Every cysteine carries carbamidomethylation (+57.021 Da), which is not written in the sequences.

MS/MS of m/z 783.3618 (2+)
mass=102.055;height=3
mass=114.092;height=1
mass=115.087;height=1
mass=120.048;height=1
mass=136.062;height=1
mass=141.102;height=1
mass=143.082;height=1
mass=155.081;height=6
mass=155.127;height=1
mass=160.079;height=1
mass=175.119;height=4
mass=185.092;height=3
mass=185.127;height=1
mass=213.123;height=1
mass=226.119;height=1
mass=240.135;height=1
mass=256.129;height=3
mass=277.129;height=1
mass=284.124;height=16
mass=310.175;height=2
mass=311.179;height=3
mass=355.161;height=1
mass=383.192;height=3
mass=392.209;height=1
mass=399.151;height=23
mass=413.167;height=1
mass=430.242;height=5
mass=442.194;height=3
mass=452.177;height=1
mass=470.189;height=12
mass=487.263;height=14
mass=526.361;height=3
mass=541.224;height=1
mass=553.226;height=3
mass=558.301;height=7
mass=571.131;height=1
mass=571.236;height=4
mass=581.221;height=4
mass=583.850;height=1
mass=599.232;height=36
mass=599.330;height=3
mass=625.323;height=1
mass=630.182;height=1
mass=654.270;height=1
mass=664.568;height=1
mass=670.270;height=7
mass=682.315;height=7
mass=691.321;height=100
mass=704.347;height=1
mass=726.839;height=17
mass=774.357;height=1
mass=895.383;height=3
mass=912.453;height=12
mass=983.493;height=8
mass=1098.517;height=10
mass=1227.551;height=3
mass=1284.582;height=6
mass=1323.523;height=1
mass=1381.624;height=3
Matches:
1. [Acetyl]-AAPGEDAEPQAGPSAR, confident, 99%
Modified residues: acetylation on the N-terminus | Monoisotopic mass: 1564.7118 Da | Precursor mass error: -1.7 ppm | Share of listed intensity explained: 84% | Source protein: Capping protein, Arp2/3 and myosin-I linker protein 2 (CARMIL2, Q6F5E8) | Taxon: Homo sapiens | Neutral mass: 1564.709 Da
Fragment ions:
  102.055 immonium E
  155.081 internal-PG
  175.119 y1
  185.092 b2
  226.119 internal-PQ
  256.129 internal-PSA
  284.124 internal-PGE
  355.161 internal-EPQ
  392.209 y8++
  399.151 internal-PGED
  413.167 internal-DAEP
  430.242 y4
  470.189 internal-PGEDA
  487.263 y5
  558.301 y6
  599.232 internal-PGEDAE
  654.270 b7
  682.315 y14-H2O++
  691.321 y14++
  726.839 y15++
  774.357 parent-H2O++
  912.453 y9
  983.493 y10
  1098.517 y11
  1227.551 y12
  1284.582 y13
  1381.624 y14

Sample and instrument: Taxonomy: Homo sapiens. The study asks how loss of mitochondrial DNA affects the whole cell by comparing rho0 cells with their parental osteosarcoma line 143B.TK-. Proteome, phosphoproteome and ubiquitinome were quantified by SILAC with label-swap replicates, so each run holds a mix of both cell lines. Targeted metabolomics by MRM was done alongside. Sample details: material: cells; strain: 143B.TK- and its rho0 derivative (mixed); method: SILAC labelling, Q Exactive; silac mix: rho0 cells versus parental 143B.TK- cells. The spectra were recorded with HCD fragmentation.